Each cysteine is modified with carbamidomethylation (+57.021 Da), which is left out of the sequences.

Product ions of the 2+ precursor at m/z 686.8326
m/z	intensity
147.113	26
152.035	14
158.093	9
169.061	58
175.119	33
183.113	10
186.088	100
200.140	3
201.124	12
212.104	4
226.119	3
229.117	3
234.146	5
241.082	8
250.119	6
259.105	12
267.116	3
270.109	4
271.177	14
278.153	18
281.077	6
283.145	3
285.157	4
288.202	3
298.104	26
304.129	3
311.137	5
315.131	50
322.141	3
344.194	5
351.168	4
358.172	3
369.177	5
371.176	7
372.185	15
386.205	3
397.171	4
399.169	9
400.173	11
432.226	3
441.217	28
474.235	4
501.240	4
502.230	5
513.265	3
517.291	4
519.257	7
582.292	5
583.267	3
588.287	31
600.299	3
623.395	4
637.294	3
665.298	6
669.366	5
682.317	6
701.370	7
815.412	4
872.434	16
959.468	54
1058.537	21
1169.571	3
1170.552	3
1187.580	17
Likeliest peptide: GQEVSGNIFYMK
Confidence in the match: 99%
Alternative assignments: none
Modifications: none
Elemental formula: C61H93N15O19S
Theoretical neutral mass: 1371.6493 Da
Mass error: +1.0 ppm
Bonds covered: 10 of 11
Neutral mass: 1371.651 Da
Residues whose order the peaks leave open: G1-Q2
Assigned peaks: y1 +K at 147.113 | y2 +M at 278.153 | y3 +Y at 441.217 | y4 +F at 588.287 | y5 +I at 701.370 | y6 +N at 815.412 | y7 +G at 872.434 | y8 +S at 959.468 | y9 +V at 1058.537 | y10 +E at 1187.580 | b2 +GQ at 186.088 | b3 +E at 315.131 | y10-H2O at 1169.571 | y10-NH3 at 1170.552 | b2-NH3 at 169.061 | b3-NH3 at 298.104 | b4-NH3 at 397.171 | a2 at 158.093 | int. EV-CO at 201.124 | int. EV at 229.117 | int. SGN at 259.105 | int. GNI at 285.157 | int. VSGN at 358.172 | int. GNIF at 432.226

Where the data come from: The sample was taken from Bombyx mori. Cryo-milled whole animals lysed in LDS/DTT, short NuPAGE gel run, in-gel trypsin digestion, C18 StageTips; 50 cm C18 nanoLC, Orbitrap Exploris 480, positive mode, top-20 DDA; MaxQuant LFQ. Sample details: material: whole animal; time: pupa, day 3 post-pupation; stage: pupa. Peptides were generated by digestion with trypsin. Spectra were recorded on Orbitrap Exploris 480 using HCD fragmentation.